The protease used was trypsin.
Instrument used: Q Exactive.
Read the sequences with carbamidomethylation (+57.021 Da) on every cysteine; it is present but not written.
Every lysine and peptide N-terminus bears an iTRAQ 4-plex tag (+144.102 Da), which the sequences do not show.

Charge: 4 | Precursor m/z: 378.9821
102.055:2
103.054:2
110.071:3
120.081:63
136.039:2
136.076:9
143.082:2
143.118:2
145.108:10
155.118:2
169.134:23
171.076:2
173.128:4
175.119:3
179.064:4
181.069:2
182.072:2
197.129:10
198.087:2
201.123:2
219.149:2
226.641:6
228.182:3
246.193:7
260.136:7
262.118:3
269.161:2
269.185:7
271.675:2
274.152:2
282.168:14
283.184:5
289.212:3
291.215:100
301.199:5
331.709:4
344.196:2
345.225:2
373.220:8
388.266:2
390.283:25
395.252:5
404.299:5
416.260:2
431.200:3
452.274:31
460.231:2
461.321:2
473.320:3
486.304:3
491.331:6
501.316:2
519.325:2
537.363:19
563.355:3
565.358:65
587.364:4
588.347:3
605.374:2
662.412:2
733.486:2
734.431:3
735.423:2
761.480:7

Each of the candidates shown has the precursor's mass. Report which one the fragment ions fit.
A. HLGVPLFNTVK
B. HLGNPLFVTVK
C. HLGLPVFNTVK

C.

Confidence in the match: 99%
Annotated peaks: 110.071 imm H, 120.081 imm F, 145.108 whole tag, 169.134 internal PV-CO, 173.128 internal TV-CO, 197.129 internal PV, 201.123 internal TV, 226.641 b3^2, 262.118 internal FN, 282.168 b1, 283.184 b4^2, 291.215 y1, 331.709 b5^2, 344.196 internal PVF, 390.283 y2, 395.252 b2, 452.274 b3, 473.320 y3-H2O, 491.331 y3, 537.363 a4, 565.358 b4, 587.364 y4-H2O, 588.347 y4-NH3, 605.374 y4, 662.412 b5, 733.486 a6, 734.431 y5-H2O, 735.423 y5-NH3, 761.480 b6